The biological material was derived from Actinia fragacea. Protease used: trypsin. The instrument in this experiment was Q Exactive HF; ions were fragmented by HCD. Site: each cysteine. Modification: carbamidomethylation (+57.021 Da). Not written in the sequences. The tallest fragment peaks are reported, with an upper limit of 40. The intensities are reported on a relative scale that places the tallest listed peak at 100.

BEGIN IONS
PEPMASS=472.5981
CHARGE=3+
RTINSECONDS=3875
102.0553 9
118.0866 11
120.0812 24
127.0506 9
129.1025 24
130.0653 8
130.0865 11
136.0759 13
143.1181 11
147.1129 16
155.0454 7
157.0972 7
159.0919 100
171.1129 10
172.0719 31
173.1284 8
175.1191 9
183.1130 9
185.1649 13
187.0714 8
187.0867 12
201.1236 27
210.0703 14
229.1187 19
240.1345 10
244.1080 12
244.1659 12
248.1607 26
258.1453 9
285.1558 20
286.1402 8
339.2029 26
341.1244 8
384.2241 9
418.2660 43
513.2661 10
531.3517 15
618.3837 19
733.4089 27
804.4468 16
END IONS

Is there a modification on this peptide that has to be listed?
No, none to report.

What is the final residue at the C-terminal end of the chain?
K (lysine).

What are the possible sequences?
* GNIVEVADSLGLTK (prob. 99%)

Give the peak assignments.
E immonium 102.0553; y1-H2O 129.1025; y1-NH3 130.0865; internal VA-CO 143.1181; y1 147.1129; b2-NH3 155.0454; internal VA 171.1129; b2 172.0719; internal AD 187.0714; y4-NH3^2+ 201.1236; internal VE 229.1187; internal SLG-H2O 240.1345; y2 248.1607; internal SLG 258.1453; b3 285.1558; internal VAD 286.1402; b4 384.2241; y4 418.2660; b5 513.2661; y5 531.3517; y6 618.3837; y7 733.4089; y8 804.4468